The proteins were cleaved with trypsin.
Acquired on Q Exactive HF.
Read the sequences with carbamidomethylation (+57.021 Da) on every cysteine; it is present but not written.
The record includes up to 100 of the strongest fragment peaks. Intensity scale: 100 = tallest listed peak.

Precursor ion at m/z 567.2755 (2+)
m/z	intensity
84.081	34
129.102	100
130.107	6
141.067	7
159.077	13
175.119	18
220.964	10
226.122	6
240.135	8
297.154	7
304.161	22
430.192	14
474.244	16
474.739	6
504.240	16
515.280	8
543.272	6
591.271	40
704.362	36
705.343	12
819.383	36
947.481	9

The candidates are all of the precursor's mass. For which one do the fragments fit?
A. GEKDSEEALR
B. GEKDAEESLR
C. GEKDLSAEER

Choice C (GEKDLSAEER).

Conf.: firm, 99%
Peaks accounted for: 84.081 -> Imm-K-17, 159.077 -> a2, 175.119 -> y1, 297.154 -> b3-18, 304.161 -> y2, 430.192 -> b4, 474.244 -> y8^2+, 504.240 -> y4, 515.280 -> a5, 543.272 -> b5, 591.271 -> y5, 704.362 -> y6, 819.383 -> y7, 947.481 -> y8